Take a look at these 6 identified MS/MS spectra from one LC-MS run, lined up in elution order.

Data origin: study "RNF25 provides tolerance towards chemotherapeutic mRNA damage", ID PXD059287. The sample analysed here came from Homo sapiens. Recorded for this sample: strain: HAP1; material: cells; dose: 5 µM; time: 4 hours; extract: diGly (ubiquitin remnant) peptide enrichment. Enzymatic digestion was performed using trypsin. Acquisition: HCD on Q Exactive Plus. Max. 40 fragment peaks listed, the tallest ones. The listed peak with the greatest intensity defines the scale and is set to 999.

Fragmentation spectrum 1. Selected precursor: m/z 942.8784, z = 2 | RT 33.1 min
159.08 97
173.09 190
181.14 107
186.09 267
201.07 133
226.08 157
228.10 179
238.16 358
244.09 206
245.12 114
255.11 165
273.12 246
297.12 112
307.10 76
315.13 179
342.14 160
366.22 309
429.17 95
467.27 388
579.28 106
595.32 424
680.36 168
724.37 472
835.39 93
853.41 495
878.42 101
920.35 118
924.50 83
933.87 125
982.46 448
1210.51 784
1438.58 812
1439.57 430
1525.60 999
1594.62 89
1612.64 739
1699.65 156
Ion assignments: y1 at 181.14, y2 at 238.16, y3 at 366.22, y4 at 467.27, y5 at 595.32, y6 at 724.37, y7 at 853.41, y8 at 982.46, y9 at 1210.51, y10 at 1438.58, y11 at 1525.60, y12 at 1612.64, y13 at 1699.65, b3 at 186.09, b4 at 273.12, y7-H2O at 835.39, y12-H2O at 1594.62, b4-H2O at 255.11, b5-H2O at 342.14, b6-H2O at 429.17, a4 at 245.12, p-H2O^2 at 933.87, internal AS at 159.08
Top candidate: GGASSSC[+125.0477]C[+125.0477]EEEQTQGR[+6.0201]
Chance of being right: 90%
Next best: none in contention
Measured neutral mass: 1883.742 Da

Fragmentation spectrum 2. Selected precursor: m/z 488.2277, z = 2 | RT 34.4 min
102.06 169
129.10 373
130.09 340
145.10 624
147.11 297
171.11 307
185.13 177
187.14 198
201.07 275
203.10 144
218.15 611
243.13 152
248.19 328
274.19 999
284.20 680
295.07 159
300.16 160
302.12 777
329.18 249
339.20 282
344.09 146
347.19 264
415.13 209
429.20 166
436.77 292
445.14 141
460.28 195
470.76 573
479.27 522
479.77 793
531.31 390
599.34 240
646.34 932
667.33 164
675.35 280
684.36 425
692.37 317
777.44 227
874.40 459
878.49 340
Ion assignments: y1 at 147.11, y2 at 218.15, y3 at 347.19, y4 at 460.28, y5 at 531.31, y6 at 646.34, y7 at 874.40, b3 at 445.14, y1-H2O at 129.10, y1-NH3 at 130.09, y3-H2O at 329.18, y7-NH3^2 at 429.20, a2 at 302.12, internal DAL at 300.16, internal C[+125.0477]DA at 415.13
Top candidate: TC[+125.0477]DALQ[+0.9840]AK
Chance of being right: 90%
Next best: none in contention
Measured neutral mass: 974.441 Da

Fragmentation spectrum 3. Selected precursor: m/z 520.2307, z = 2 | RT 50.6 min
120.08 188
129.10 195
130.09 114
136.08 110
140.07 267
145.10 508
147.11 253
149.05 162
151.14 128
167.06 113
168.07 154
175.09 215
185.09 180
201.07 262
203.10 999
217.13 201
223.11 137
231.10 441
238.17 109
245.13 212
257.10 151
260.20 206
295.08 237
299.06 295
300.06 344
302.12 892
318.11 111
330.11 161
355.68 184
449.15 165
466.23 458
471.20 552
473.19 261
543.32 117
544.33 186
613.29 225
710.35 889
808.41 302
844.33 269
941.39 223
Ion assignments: y1 at 151.14, y2 at 238.17, y3 at 466.23, y4 at 613.29, y5 at 710.35, y5^2 at 355.68, b2 at 330.11, a2 at 302.12, internal C[+125.0477]PF at 473.19, immonium F at 120.08
Top candidate: TC[+125.0477]PFC[+125.0477]SK[+4.0251]
Chance of being right: 85%
Next best: none in contention
Measured neutral mass: 1038.447 Da

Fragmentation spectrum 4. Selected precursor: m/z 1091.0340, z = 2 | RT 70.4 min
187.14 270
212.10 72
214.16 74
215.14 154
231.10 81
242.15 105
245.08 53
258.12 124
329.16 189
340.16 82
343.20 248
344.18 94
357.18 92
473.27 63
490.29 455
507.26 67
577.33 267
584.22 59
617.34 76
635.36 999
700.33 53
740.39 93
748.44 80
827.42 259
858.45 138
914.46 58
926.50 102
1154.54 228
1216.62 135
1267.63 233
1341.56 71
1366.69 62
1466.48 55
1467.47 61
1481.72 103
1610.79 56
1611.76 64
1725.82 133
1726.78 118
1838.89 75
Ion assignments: y4 at 490.29, y5 at 577.33, y6 at 740.39, y7 at 827.42, y8 at 926.50, y9 at 1154.54, y10 at 1267.63, y11 at 1366.69, y12 at 1481.72, y13 at 1610.79, y14 at 1725.82, y15 at 1838.89, b2 at 215.14, b3 at 343.20, b8 at 914.46, y4-NH3 at 473.27, a2 at 187.14, internal PN at 212.10, internal LQ-CO at 214.16, internal LQ at 242.15, internal DE at 245.08, internal QLD at 357.18
Top candidate: TLQLDEDVLC[+125.0477]VSYSPNQK[+4.0251]
Chance of being right: 90%
Next best: none in contention
Measured neutral mass: 2180.053 Da

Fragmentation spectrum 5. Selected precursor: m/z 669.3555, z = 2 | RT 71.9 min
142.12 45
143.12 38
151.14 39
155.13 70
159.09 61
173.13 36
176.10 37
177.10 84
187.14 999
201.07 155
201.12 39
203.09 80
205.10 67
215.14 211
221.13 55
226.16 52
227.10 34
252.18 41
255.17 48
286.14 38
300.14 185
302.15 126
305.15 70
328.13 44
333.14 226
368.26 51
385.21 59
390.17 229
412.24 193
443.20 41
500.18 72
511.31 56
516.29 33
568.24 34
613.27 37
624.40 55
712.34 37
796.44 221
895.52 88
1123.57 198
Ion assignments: y1 at 155.13, y2 at 226.16, y3 at 412.24, y4 at 511.31, y5 at 624.40, y7 at 796.44, y8 at 895.52, y9 at 1123.57, b2 at 215.14, b3 at 443.20, a2 at 187.14, internal GDI at 286.14, internal C[+125.0477]V-CO at 300.14, internal C[+125.0477]V at 328.13, internal VGDI at 385.21, internal C[+125.0477]VGD at 500.18, immonium W at 159.09
Top candidate: TIC[+125.0477]VGDIVWAK[+8.0142]
Chance of being right: 90%
Next best: none in contention
Measured neutral mass: 1336.696 Da

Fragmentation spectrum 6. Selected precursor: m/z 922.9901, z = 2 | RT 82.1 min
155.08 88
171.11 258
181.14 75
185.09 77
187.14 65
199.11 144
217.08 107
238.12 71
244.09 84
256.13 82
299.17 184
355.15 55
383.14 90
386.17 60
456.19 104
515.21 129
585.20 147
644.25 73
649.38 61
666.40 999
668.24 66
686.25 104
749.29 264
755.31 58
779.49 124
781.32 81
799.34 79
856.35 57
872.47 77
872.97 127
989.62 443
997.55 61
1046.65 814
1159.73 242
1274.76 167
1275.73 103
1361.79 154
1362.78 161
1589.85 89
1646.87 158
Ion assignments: y1 at 181.14, y5 at 666.40, y6 at 779.49, y8 at 989.62, y9 at 1046.65, y10 at 1159.73, y11 at 1274.76, y12 at 1361.79, y13 at 1589.85, y14 at 1646.87, y15^2 at 872.47, b2 at 199.11, b3 at 256.13, b6 at 686.25, b7 at 799.34, b8 at 856.35, y5-NH3 at 649.38, b3-H2O at 238.12, b6-H2O at 668.24, b7-H2O at 781.32, a2 at 171.11, internal PG at 155.08, internal PGC[+125.0477] at 383.14, internal PGC[+125.0477]SD at 585.20, y15^2+i at 872.97, y12+i at 1362.78
Top candidate: TPGC[+125.0477]SDLGPLIPQFLR[+6.0201]
Chance of being right: 90%
Next best: none in contention
Measured neutral mass: 1843.966 Da